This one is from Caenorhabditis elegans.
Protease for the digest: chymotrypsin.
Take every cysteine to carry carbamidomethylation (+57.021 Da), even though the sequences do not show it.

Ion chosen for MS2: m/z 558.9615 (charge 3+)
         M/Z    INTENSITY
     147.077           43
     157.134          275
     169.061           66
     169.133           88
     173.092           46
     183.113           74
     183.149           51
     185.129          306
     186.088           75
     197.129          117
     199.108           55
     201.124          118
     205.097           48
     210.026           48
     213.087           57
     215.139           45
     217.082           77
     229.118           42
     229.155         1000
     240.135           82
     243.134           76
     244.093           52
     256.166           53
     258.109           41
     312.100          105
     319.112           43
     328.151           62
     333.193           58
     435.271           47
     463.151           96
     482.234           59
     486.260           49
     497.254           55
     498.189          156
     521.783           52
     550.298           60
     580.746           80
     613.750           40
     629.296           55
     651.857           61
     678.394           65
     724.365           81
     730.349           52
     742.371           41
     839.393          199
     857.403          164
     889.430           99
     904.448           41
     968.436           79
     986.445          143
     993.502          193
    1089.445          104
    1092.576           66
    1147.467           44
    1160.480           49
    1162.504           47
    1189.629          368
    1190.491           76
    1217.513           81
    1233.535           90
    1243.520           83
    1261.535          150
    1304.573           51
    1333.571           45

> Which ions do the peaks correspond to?
435.271 (y3) | 550.298 (y4) | 678.394 (y5) | 993.502 (y8) | 497.254 (y8^2+) | 1092.576 (y9) | 1189.629 (y10) | 651.857 (y11^2+) | 486.260 (b4) | 217.082 (a2)

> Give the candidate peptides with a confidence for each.
DEKIPVGEEKDRIF
Probability correct: 99%

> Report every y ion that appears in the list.
y3, y4, y5, y8, y9, y10 and y11.

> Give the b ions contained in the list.
b4.